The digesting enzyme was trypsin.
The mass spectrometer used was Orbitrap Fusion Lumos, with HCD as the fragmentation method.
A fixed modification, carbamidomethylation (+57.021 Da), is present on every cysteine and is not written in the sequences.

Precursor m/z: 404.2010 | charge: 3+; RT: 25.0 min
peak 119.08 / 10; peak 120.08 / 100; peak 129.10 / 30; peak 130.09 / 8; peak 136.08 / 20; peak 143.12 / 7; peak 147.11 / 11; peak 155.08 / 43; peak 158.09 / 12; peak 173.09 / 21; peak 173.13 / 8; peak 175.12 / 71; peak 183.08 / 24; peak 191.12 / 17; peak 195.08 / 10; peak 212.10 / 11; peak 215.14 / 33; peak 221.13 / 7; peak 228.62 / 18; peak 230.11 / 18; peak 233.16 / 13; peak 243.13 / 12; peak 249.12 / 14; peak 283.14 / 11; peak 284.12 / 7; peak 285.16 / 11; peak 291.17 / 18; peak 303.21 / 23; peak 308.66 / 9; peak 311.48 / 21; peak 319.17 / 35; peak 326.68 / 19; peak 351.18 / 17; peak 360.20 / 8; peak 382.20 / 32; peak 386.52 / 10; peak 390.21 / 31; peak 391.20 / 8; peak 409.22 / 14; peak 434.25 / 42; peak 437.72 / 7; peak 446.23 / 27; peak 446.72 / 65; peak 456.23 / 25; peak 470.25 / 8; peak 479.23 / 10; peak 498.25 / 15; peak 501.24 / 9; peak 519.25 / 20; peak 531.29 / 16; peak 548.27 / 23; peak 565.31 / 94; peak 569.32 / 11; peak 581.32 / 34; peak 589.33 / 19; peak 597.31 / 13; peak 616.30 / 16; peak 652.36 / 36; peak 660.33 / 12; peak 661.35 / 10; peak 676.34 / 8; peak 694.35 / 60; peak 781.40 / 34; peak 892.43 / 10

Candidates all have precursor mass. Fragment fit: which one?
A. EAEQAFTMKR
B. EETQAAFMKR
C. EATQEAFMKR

C

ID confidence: 99%
Peaks accounted for:
120.08,immonium F
158.09,y(1)-NH3
173.09,a(2)
175.12,y(1)
183.08,b(2)-H2O
212.10,internal TQ-H2O
230.11,internal TQ
284.12,b(3)-H2O
291.17,y(4)²⁺
303.21,y(2)
326.68,y(5)²⁺
382.20,y(6)-H2O²⁺
391.20,y(6)²⁺
434.25,y(3)
446.23,y(7)-H2O²⁺
446.72,y(7)-NH3²⁺
581.32,y(4)
652.36,y(5)
781.40,y(6)
892.43,y(7)-NH3
Likely also present: VNHFVPEAGSR, 3+, precursor 404.88. Ions: y(3) 319.17, b(3) 351.18, y(4) 390.21, b(4) 498.25, y(5) 519.25, b(5) 597.31, y(6) 616.30